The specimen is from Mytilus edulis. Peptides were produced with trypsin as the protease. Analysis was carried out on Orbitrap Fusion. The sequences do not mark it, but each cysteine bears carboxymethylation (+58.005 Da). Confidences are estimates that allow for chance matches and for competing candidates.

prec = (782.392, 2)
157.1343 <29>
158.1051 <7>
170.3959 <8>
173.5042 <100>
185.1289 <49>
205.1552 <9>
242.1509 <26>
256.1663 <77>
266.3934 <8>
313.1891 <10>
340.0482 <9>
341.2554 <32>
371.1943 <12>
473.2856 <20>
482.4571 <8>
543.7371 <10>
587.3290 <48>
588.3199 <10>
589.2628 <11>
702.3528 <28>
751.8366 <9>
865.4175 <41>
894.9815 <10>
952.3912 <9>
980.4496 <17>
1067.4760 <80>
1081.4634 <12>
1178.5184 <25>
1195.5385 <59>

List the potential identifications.
LAAIQSDYDNLNAR
ID confidence: secure, 99%

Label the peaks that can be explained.
473.29 [y4], 587.33 [y5], 702.35 [y6], 865.42 [y7], 980.45 [y8], 1067.48 [y9], 1195.54 [y10], 185.13 [b2], 256.17 [b3], 1178.52 [y10-NH3], 589.26 [y10-H2O(2+)], 157.13 [a2], 242.15 [internal IQ], 313.19 [internal AIQ]